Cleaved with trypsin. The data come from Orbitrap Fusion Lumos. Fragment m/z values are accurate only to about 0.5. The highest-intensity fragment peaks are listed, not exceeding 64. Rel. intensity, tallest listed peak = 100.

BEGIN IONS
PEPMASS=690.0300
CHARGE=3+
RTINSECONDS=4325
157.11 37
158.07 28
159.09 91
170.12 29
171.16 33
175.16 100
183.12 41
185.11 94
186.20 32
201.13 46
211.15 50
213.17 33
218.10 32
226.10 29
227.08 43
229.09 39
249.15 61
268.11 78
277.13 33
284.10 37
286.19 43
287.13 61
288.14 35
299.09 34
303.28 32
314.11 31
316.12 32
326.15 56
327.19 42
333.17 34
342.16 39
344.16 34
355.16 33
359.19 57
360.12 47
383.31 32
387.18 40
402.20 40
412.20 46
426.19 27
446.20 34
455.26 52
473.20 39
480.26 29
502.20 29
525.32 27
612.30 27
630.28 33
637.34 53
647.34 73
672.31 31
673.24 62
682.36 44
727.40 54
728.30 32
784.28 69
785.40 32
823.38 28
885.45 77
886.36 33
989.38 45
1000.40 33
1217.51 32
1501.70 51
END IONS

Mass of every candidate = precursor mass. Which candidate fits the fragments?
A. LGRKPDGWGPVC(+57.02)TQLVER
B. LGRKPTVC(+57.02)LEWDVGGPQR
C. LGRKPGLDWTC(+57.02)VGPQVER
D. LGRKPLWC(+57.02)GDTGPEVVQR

Result: D, LGRKPLWC(+57.02)GDTGPEVVQR.

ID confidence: 99%
Peak assignments:
- y1-H2O, 157.11
- Imm-W, 159.09
- b2, 171.16
- y1, 175.16
- y2, 303.28
- b6++, 333.17
- y3, 402.20
- b7++, 426.19
- b4, 455.26
- b13+++, 480.26
- y5-H2O, 612.30
- y5, 630.28
- y6, 727.40
- y6 M+1, 728.30
- y7 or b14++, 784.28
- y8, 885.45
- y8 M+1, 886.36
- y9, 1000.40
- y11, 1217.51